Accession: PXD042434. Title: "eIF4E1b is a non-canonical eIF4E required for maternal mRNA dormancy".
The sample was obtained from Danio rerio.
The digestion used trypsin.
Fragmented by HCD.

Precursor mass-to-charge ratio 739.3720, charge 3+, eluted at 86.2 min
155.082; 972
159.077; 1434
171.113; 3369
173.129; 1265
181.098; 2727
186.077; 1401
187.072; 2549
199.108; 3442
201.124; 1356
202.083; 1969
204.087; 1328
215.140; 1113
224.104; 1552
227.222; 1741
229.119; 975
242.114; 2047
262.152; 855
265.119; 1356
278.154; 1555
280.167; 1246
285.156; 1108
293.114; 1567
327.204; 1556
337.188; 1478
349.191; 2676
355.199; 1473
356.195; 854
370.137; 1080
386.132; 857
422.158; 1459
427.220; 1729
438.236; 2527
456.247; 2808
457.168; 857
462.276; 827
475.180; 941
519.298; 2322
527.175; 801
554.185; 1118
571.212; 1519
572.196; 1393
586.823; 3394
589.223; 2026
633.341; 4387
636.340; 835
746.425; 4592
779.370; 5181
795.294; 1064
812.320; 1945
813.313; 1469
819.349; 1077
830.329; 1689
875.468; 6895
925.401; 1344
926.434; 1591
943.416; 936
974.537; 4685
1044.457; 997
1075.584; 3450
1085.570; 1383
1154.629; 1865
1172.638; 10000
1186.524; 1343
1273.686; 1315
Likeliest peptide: ADSNSNPGSITPTVELNGLAMK
Certainty: almost certain
Competing matches: n/a
Formula: C92H154N26O35S
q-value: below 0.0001
Order taken from the database: A1-D2, S3-S5, P7-S9, M21-K22
Explained peaks:
155.082; 972 [internal PG]
159.077; 1434 [a2]
171.113; 3369 [internal GL]
173.129; 1265 [internal SI-28]
181.098; 2727 [internal TP-18]
186.077; 1401 [none]
187.072; 2549 [b2]
199.108; 3442 [internal TP]
201.124; 1356 [internal SI]
202.083; 1969 [internal SN]
204.087; 1328 [none]
215.140; 1113 [internal IT]
224.104; 1552 [internal PGS-18]
227.222; 1741 [none]
229.119; 975 [internal VE]
242.114; 2047 [internal PGS]
262.152; 855 [none]
265.119; 1356 [none]
278.154; 1555 [y2]
280.167; 1246 [none]
285.156; 1108 [internal LNG]
293.114; 1567 [none]
327.204; 1556 [none]
337.188; 1478 [none]
349.191; 2676 [y3]
355.199; 1473 [internal PGSI]
356.195; 854 [internal NGLA]
370.137; 1080 [b4-18]
386.132; 857 [none]
422.158; 1459 [none]
427.220; 1729 [internal PTVE]
438.236; 2527 [y8^2]
456.247; 2808 [internal VELN]
457.168; 857 [b5-18]
462.276; 827 [y4]
475.180; 941 [b5]
519.298; 2322 [y5]
527.175; 801 [none]
554.185; 1118 [none]
571.212; 1519 [b6-18]
572.196; 1393 [b6-17]
586.823; 3394 [y11^2]
589.223; 2026 [b6]
633.341; 4387 [y6]
636.340; 835 [none]
746.425; 4592 [y7]
779.370; 5181 [none]
795.294; 1064 [none]
812.320; 1945 [b9-18]
813.313; 1469 [none]
819.349; 1077 [none]
830.329; 1689 [b9]
875.468; 6895 [y8]
925.401; 1344 [b10-18]
926.434; 1591 [none]
943.416; 936 [b10]
974.537; 4685 [y9]
1044.457; 997 [b11]
1075.584; 3450 [y10]
1085.570; 1383 [none]
1154.629; 1865 [y11-18]
1172.638; 10000 [y11]
1186.524; 1343 [none]
1273.686; 1315 [y12]